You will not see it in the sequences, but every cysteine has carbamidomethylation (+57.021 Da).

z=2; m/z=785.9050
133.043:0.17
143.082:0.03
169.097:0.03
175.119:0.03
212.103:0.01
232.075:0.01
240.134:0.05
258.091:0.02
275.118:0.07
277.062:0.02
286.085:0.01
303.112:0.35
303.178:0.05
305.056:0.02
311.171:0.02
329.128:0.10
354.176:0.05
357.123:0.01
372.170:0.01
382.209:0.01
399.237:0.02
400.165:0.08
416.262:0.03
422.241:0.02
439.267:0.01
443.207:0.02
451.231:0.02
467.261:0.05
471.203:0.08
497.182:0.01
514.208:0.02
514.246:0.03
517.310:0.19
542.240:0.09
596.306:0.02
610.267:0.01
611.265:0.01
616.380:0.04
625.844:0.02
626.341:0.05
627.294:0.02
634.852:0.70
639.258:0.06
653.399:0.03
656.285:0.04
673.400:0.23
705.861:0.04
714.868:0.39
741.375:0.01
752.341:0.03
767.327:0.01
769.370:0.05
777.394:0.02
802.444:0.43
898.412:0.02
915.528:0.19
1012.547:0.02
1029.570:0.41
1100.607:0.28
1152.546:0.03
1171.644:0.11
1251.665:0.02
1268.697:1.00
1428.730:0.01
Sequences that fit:
#1 AACPAANIEGVTLQR [secure, 99%]
Modifications: only the fixed ones | Monoisotopic mass: 1569.7933 Da | Intensity explained: 95% | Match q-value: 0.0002 | Source protein: Acetyl-CoA synthetase (cbdbA1077, A0A916KMQ7) | Residues: 569-583 | Neutral mass: 1569.795 Da | Stretches of unproven order: none
Assigned peaks: {"175.119": "y1", "303.178": "y2", "416.262": "y3", "517.310": "y4", "616.380": "y5", "673.400": "y6", "802.444": "y7", "915.528": "y8", "1029.570": "y9", "1100.607": "y10", "1171.644": "y11", "1268.697": "y12", "634.852": "y12^2", "1428.730": "y13", "714.868": "y13^2", "143.082": "b2", "303.112": "b3", "400.165": "b4", "471.203": "b5", "542.240": "b6", "656.285": "b7", "769.370": "b8", "898.412": "b9", "399.237": "y3-NH3", "1012.547": "y9-NH3", "1251.665": "y12-NH3", "625.844": "y12-H2O^2", "626.341": "y12-NH3^2", "705.861": "y13-H2O^2", "741.375": "y14-H2O^2", "639.258": "b7-NH3", "752.341": "b8-NH3", "275.118": "a3", "372.170": "a4", "443.207": "a5", "514.246": "a6", "777.394": "parent-NH3^2", "169.097": "internal-PA", "232.075": "internal-AC", "240.134": "internal-PAA", "258.091": "internal-CP", "329.128": "internal-ACP", "354.176": "internal-PAAN", "467.261": "internal-PAANI", "596.306": "internal-PAANIE", "133.043": "imm C(cam)"}

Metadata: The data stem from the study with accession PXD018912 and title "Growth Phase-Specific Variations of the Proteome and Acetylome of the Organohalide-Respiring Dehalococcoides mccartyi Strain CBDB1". The sample comes from Dehalococcoides mccartyi CBDB1. Conditions of this sample: strain: CBDB1; material: cells; medium: carbonate-buffered synthetic medium with acetate, hydrogen and 1,2,3-trichlorobenzene. Cleaved with trypsin.